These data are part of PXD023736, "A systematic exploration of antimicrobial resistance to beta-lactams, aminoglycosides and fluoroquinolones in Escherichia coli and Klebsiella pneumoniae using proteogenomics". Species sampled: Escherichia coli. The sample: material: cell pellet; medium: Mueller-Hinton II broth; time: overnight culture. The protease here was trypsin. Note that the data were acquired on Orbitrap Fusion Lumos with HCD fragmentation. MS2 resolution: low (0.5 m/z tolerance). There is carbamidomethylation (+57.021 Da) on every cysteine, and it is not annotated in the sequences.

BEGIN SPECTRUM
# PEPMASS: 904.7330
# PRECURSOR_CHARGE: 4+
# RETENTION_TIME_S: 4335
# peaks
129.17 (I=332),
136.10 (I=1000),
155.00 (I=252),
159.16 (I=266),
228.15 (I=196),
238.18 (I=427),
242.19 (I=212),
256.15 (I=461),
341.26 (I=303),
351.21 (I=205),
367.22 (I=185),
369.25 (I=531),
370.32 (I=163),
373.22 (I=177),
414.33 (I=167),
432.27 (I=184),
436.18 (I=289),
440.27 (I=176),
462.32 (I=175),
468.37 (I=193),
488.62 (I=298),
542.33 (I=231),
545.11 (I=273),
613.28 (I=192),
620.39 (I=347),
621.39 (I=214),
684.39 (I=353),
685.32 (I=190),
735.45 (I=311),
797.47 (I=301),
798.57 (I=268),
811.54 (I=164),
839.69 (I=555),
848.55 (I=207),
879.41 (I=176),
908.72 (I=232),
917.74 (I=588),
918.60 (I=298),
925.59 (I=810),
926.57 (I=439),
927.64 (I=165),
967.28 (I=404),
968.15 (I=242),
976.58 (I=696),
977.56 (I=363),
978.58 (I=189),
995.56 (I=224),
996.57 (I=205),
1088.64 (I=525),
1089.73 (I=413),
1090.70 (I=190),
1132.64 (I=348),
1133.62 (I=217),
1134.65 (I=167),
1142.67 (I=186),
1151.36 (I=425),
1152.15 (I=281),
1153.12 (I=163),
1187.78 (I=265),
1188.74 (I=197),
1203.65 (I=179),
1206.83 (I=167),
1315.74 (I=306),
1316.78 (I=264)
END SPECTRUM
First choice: KAVGWAALQYVQPGTIVGVGTGSTAAHFIDALGTMK (firm)
PTMs: none; Monoisotopic mass: 3614.8919 Da; Error: +3.0 ppm; Share of listed intensity explained: 55%; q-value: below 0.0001; Source protein: Ribose-5-phosphate isomerase A (rpiA, P0A7Z2); Protein positions: 8-43; Organism: Escherichia coli
Identified fragments: 129.17 is y1-H2O+ | 136.10 is imm Y | 159.16 is imm W | 436.18 is y4+ | 542.33 is b5+ | 545.11 is b10++ | 613.28 is b6+ | 620.39 is y6+ | 684.39 is b7+ | 685.32 is b7+ 13C | 735.45 is y7+ | 797.47 is b8+ | 839.69 is y17++ | 848.55 is y8+ | 917.74 is y19++ | 925.59 is b9+ | 926.57 is b9+ 13C | 967.28 is y20++ | 995.56 is y9+ | 1088.64 is b10+ | 1089.73 is b10+ 13C | 1132.64 is y10+ | 1133.62 is y10+ 13C | 1151.36 is y24++ | 1187.78 is b11+ | 1188.74 is b11+ 13C | 1203.65 is y11+ | 1315.74 is b12+ | 1316.78 is b12+ 13C